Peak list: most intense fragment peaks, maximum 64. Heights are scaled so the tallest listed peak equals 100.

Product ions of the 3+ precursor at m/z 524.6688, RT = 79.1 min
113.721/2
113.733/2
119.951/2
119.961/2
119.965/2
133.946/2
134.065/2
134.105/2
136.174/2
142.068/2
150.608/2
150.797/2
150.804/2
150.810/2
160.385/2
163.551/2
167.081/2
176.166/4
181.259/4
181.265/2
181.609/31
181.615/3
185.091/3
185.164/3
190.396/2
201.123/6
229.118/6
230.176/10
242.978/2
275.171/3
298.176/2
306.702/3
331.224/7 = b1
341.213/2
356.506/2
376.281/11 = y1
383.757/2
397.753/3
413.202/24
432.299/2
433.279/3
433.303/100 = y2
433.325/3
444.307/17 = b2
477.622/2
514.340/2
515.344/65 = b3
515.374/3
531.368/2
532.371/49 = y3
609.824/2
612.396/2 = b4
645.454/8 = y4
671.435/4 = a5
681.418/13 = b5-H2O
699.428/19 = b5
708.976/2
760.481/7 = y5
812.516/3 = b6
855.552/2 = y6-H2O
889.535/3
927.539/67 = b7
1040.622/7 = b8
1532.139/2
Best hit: (tmt)-TLAPSLDLVGK(tmt) [firm]
Mods: a TMT 6/10/11-plex tag on the N-terminus and a TMT 6/10/11-plex tag on K11
Elemental formula: C66[13C]8H128N14[15N]2O20
Intensity explained: 68%
Bonds covered: 10 of 10
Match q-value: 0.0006
Protein match: Alkyl hydroperoxide reductase C (ahpC, P0AE10)
Protein positions: 176-186
Protein's organism: Escherichia coli
Termini: one end was not made by the enzyme
Residues the ladder does not order: none

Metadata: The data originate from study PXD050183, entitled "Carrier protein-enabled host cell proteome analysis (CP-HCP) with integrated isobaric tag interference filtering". Sample from Escherichia coli. The sample: strain: DH5-alpha; material: cell lysate digest; medium: LB broth. Enzyme: trypsin. Precursors were fragmented using HCD; instrument: Orbitrap Fusion.